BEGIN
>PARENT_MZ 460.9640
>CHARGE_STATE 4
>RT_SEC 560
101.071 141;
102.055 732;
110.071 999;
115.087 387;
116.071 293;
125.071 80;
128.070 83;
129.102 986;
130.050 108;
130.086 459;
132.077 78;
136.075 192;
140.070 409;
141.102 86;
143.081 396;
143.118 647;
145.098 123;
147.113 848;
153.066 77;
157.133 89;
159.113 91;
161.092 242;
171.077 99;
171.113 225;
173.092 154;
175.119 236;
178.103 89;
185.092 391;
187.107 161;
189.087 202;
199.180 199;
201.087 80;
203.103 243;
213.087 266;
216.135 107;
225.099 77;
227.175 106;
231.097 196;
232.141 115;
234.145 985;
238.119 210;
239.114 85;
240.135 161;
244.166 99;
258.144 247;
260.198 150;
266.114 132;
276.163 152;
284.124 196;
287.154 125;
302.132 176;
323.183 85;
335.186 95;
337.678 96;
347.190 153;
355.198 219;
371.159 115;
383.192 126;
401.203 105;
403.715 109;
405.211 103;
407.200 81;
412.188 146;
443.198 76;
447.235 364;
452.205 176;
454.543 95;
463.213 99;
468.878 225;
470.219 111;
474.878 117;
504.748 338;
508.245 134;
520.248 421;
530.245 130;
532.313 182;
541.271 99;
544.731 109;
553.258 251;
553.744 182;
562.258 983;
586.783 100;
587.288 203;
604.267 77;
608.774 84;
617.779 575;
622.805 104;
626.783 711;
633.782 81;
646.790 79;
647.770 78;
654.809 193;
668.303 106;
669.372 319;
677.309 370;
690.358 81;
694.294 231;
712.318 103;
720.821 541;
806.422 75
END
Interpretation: ETAVSTEDDSHHK(cam)AEK
Conf.: moderate, 80%
Competing matches: ETAVSTEDDSHH(cam)KAEK (very weak, 5%)
Same sequence; the site is what is uncertain.
Protein's organism: Homo sapiens
Marked peaks, assuming the first:
y1 147.113
y3 347.190
y4 532.313
y5 669.372
y5(2+) 335.186
y6 806.422
y6(2+) 403.715
y7(2+) 447.235
y8(2+) 504.748
y9(2+) 562.258
y10(2+) 626.783
y11(2+) 677.309
y12(2+) 720.821
b2 231.097
b3 302.132
b4 401.203
y1-H2O 129.102
y1-NH3 130.086
y2-H2O 258.144
y9-H2O(2+) 553.258
y9-NH3(2+) 553.744
y10-H2O(2+) 617.779
y11-H2O(2+) 668.303
y12-NH3(2+) 712.318
b2-H2O 213.087
b3-H2O 284.124
b4-H2O 383.192
b5-H2O 470.219
a1 102.055
a2 203.103
internal AV-CO 143.118
internal TA-CO 145.098
internal VS-CO 159.113
internal ST-CO 161.092
internal ST-H2O 171.077
internal AV 171.113
internal TA 173.092
internal VS 187.107
internal ST 189.087
internal AE 201.087
internal SH 225.099
internal HK(cam) 323.183
Imm-H 110.071

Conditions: The sample was obtained from Homo sapiens. The proteins underwent trypsin digestion. Note that fragmentation was by HCD.